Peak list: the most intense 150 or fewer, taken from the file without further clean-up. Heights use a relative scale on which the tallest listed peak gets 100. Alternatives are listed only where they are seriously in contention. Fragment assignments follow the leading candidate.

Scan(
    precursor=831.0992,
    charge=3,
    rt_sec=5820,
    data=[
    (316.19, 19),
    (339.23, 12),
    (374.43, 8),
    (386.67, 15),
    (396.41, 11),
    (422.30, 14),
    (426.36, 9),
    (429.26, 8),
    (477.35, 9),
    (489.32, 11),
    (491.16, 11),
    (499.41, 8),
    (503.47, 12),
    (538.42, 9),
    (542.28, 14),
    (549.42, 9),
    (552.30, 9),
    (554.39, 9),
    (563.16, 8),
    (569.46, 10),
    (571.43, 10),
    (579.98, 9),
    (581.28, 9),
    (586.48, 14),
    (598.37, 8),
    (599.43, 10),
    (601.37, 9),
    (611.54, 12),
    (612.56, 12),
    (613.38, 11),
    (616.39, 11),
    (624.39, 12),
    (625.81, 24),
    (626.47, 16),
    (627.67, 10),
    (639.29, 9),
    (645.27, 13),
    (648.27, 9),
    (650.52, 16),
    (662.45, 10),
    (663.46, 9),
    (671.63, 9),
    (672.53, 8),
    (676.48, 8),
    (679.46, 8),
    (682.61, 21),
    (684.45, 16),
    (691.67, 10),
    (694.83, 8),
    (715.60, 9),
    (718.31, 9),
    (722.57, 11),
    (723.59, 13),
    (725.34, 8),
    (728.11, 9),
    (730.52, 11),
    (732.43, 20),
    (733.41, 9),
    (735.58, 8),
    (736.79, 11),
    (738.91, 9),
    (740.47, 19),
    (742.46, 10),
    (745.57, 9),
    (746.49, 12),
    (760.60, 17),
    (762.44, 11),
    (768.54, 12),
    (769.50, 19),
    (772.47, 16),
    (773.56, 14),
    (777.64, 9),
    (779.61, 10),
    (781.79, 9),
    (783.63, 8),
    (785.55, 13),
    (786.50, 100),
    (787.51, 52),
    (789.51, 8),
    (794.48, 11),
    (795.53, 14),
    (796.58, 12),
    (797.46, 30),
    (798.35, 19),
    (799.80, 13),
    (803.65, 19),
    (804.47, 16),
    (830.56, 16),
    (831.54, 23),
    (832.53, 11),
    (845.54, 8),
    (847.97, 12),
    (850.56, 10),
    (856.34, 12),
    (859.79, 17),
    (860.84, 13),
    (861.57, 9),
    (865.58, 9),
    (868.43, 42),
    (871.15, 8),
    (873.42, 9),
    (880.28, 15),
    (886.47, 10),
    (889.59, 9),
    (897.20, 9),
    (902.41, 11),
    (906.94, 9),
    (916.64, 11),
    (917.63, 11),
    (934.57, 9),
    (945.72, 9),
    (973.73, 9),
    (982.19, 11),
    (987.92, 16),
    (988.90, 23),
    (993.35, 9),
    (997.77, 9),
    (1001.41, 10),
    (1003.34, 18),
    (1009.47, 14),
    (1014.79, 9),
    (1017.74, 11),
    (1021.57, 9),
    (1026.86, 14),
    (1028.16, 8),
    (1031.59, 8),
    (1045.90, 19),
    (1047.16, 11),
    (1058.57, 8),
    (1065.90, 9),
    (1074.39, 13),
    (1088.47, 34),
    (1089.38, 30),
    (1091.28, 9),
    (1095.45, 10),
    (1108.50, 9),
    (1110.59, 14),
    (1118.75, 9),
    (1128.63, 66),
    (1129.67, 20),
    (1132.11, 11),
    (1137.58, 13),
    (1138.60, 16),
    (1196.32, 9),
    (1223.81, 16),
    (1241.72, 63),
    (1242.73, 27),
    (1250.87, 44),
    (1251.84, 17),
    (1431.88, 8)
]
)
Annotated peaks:
m/z 650.52: y6
m/z 797.46: y7 +F
m/z 1250.87: y12
m/z 682.61: y13 2+ +L
m/z 982.19: y18 2+
m/z 1017.74: y19 2+ +A
m/z 886.47: b9
m/z 1128.63: b11 +EI
m/z 1241.72: b12 +L
m/z 847.97: b17 2+
m/z 850.56: y8-H2O
m/z 1110.59: b11-H2O
m/z 803.65: y15 2+ or b16-H2O 2+
m/z 868.43: y8 or b9-H2O
m/z 798.35: y7 isotope
m/z 1129.67: b11 isotope
m/z 1242.73: b12 isotope
m/z 1251.84: y12 isotope
Best hit: GIETGAEDLEILPN[Deamidated]GLAFFSAGLR [probable]
Molecular formula: C112H175N27O37; Calculated monoisotopic mass: 2490.2642 Da; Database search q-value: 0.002; Order taken from the database: G1-G5, E7-L9, E10-I11, P13-A17, F19-R24

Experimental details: Sample species: Ovis aries. Experimental condition: strain: Ile-de-France; material: granulosa cells from preovulatory follicles; fraction: gel band 3. The peptides result from digestion with trypsin. Data were collected on LTQ Orbitrap Velos. Low-resolution MS/MS; allow 0.5 m/z on fragment masses.